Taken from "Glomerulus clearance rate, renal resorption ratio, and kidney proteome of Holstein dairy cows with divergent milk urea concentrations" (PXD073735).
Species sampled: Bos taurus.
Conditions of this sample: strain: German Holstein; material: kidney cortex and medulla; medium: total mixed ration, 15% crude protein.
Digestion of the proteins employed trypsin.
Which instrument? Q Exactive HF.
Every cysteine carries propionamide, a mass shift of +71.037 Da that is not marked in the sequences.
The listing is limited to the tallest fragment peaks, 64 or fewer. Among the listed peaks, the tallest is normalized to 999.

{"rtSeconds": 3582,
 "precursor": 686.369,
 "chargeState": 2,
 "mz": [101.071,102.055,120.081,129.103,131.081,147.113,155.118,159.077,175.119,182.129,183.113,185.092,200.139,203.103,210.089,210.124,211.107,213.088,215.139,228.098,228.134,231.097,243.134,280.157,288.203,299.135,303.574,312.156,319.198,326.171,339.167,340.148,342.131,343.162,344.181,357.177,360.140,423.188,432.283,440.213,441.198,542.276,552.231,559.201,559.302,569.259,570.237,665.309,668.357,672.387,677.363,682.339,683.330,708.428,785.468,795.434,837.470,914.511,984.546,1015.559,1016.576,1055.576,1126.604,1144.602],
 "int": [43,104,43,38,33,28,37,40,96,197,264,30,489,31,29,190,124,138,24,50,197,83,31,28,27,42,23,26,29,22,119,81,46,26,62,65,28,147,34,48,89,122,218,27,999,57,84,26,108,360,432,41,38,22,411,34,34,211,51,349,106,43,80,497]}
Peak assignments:
mz,ion
175.119,y1+
288.203,y2+
559.302,y4+
672.387,y5+
785.468,y6+
914.511,y7+
1015.559,y8+
1144.602,y9+
228.134,b2+
357.177,b3+
542.276,y4-NH3+
210.124,b2-H2O+
211.107,b2-NH3+
339.167,b3-H2O+
340.148,b3-NH3+
440.213,b4-H2O+
441.198,b4-NH3+
569.259,b5-H2O+
570.237,b5-NH3+
682.339,b6-H2O+
683.330,b6-NH3+
101.071,a1+
200.139,a2+
677.363,p-H2O++
203.103,ET-CO internal
213.088,ET-H2O internal
215.139,EL-CO internal
231.097,ET internal
243.134,EL internal
326.171,TEL-H2O internal
342.131,ETE-H2O internal
344.181,TEL internal
360.140,ETE internal
102.055,E immonium
Possible peptides:
1) QVETELLPCLR (99%)
Mods: only the fixed ones; Molecular formula: C59H102N16O19S; Calculated mass: 1370.7228 Da; Matched intensity: 75%; Bond coverage: 8 of 10; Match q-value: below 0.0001; Precursor neutral mass: 1370.723 Da